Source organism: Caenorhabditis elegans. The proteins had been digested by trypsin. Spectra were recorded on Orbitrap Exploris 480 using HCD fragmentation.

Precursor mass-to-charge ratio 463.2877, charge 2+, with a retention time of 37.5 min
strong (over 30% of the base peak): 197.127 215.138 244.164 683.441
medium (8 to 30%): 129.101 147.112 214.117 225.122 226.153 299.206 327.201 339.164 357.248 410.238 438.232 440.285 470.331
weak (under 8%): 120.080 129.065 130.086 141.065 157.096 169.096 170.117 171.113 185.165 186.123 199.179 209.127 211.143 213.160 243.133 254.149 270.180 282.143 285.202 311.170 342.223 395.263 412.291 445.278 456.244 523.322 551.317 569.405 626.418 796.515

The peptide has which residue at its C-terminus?
K = lysine.

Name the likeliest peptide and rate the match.
ELGGVIIPK, near certain, 99%

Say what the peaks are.
147.112: y1; 244.164: y2; 357.248: y3; 470.331: y4; 569.405: y5; 285.202: y5²⁺; 626.418: y6; 683.441: y7; 342.223: y7²⁺; 796.515: y8; 243.133: b2; 456.244: b5; 129.101: y1-H2O; 130.086: y1-NH3; 226.153: y2-H2O; 225.122: b2-H2O; 282.143: b3-H2O; 339.164: b4-H2O; 438.232: b5-H2O; 551.317: b6-H2O; 215.138: a2; 157.096: internal-GV; 171.113: internal-LG; 185.165: internal-VI-CO; 211.143: internal-IP; 213.160: internal-VI; 214.117: internal-GGV; 270.180: internal-GVI; 327.201: internal-LGGV

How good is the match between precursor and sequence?
Against the calculated m/z of 463.2895, the error is -3.9 ppm.

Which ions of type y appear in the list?
y1, y2, y3, y4, y5, y6, y7 and y8.

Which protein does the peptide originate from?
Probable endochitinase (cht-1, Q11174), residues 422 to 430.